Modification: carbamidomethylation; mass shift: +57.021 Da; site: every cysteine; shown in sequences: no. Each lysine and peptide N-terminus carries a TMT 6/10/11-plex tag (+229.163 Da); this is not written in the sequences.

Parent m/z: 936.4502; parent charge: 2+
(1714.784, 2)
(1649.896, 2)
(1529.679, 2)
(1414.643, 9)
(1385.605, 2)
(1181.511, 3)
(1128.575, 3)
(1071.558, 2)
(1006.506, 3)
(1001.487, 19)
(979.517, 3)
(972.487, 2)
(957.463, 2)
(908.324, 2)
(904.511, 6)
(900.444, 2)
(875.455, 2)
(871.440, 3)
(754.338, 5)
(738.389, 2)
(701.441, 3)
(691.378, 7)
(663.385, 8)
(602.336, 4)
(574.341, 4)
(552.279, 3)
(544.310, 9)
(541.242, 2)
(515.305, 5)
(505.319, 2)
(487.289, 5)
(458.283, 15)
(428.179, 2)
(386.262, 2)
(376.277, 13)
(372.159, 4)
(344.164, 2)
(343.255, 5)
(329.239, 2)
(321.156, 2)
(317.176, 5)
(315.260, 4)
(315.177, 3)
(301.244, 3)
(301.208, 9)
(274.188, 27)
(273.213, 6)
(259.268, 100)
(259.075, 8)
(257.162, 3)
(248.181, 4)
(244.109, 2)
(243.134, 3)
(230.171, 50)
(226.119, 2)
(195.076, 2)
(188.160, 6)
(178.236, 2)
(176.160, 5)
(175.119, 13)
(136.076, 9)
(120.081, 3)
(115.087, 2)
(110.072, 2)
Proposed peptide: AWGFPSQDSDYDVR
Confidence: 90%
PTMs: only the fixed ones
Calculated monoisotopic mass: 1870.8689 Da
Intensity explained: 37%
Bonds covered: 9 of 13
Source protein: Uncharacterized protein YcgL (ycgL, P94389)
Residues: 30-43
Species: Bacillus subtilis
Residues the ladder does not order: P5-S6, Q7-D8, S9-D10, Y11-D12
Matched peaks: 175.119 [y1], 274.188 [y2], 552.279 [y4], 754.338 [y6], 1181.511 [y10], 1385.605 [y12], 301.208 [b1], 487.289 [b2], 544.310 [b3], 691.378 [b4], 875.455 [b6], 257.162 [y2-NH3], 273.213 [a1], 663.385 [a4], 428.179 [int PSQD], 120.081 [F immonium], 136.076 [Y immonium], 230.171 [intact tag]

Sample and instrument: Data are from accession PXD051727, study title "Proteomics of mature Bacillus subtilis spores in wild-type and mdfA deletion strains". Sample from Bacillus subtilis PY79. Proteins were cut into peptides with trypsin. Run on Orbitrap Fusion.